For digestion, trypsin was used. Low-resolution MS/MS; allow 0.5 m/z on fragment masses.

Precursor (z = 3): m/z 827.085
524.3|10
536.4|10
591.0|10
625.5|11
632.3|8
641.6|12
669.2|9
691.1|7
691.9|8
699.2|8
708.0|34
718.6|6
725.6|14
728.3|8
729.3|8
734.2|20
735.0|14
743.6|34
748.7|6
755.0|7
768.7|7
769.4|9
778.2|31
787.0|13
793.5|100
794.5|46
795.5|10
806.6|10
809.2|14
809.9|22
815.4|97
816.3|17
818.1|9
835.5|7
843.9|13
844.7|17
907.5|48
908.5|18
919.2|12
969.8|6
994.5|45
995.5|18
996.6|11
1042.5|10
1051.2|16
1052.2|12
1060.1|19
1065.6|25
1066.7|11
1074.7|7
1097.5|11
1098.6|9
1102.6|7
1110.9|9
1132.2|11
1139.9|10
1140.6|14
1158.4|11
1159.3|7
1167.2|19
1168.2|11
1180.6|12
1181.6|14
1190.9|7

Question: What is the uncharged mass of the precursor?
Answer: 2478.233 Da, which is the difference m/z − 1.00728 multiplied by 3.

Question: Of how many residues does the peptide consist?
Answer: 23 amino acid residues.

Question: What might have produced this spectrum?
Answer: VTMSEVVHLTTTDASNPATYTIK
Posterior probability: 99%

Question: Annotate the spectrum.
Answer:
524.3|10 y4
536.4|10 none
591.0|10 y11++ or b11-H2O++
625.5|11 y5
632.3|8 none
641.6|12 y12++ or b12-H2O++
669.2|9 none
691.1|7 none
691.9|8 y13++
699.2|8 none
708.0|34 b13++
718.6|6 none
725.6|14 none
728.3|8 b7-H2O
729.3|8 none
734.2|20 none
735.0|14 none
743.6|34 b14++
748.7|6 none
755.0|7 none
768.7|7 none
769.4|9 none
778.2|31 b15-H2O++
787.0|13 b15++
793.5|100 y7
794.5|46 y7 M+1
795.5|10 none
806.6|10 none
809.2|14 none
809.9|22 none
815.4|97 none
816.3|17 none
818.1|9 none
835.5|7 none
843.9|13 b16++
844.7|17 none
907.5|48 y8
908.5|18 y8 M+1
919.2|12 b18-H2O++
969.8|6 none
994.5|45 y9
995.5|18 y9 M+1
996.6|11 none
1042.5|10 none
1051.2|16 b20-H2O++
1052.2|12 none
1060.1|19 b20++
1065.6|25 y10
1066.7|11 y10 M+1
1074.7|7 y20++
1097.5|11 b10
1098.6|9 b10 M+1
1102.6|7 none
1110.9|9 b21++
1132.2|11 none
1139.9|10 none
1140.6|14 none
1158.4|11 none
1159.3|7 none
1167.2|19 b22++
1168.2|11 none
1180.6|12 y11
1181.6|14 none
1190.9|7 y22++

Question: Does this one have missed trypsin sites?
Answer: No missed cleavages.

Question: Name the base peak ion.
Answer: For m/z 793.5, the assignment is y7: the last 7 residues (PATYTIK), charge 1+.

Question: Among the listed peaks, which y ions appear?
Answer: y4, y5, y7, y8, y9, y10, y11, y13, y20 and y22.